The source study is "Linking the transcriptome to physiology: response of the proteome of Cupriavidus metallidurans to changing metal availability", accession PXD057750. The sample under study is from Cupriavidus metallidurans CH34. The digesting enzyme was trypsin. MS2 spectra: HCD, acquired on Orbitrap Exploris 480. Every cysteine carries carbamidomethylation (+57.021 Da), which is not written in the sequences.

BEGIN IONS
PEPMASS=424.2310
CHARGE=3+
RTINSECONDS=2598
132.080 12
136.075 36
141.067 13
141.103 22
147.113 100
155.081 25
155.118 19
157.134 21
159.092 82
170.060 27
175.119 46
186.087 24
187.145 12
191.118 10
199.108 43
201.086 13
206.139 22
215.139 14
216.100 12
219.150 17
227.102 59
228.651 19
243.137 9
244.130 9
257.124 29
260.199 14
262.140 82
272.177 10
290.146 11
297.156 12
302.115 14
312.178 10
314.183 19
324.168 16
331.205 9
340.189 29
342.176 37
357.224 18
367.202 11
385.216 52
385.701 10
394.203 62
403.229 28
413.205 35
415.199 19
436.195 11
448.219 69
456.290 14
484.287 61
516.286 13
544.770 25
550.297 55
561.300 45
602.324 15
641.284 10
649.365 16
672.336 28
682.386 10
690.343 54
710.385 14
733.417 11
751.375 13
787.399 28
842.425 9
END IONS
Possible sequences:
  VKGGAAPELWDK	0.99
Calculated monoisotopic mass: 1269.6717 Da; Cleavages seen: 6 of 11; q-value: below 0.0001; From protein: Acyl-CoA transferase/carnitine dehydratase (Rmet_0819, Q1LQ71); Taxon: Cupriavidus metallidurans; Order not fixed by the main ion series: V1-A6
Peak annotations: y1 (147.113), Imm-W (159.092), y2 (262.140), y3 (448.219), y6++ (394.203), b6 (484.287), y5 (690.343), y4 (561.300), GGAA internal (257.124), PEL internal (340.189), y6 (787.399), y5-H2O (672.336), b9-H2O++ (403.229), GGA internal (186.087), KGGA internal (314.183), LWD internal (415.199), a6 (456.290), b8 (710.385), GAAP internal (297.156), y3-NH3++ (216.100), a8 (682.386), y2-H2O (244.130)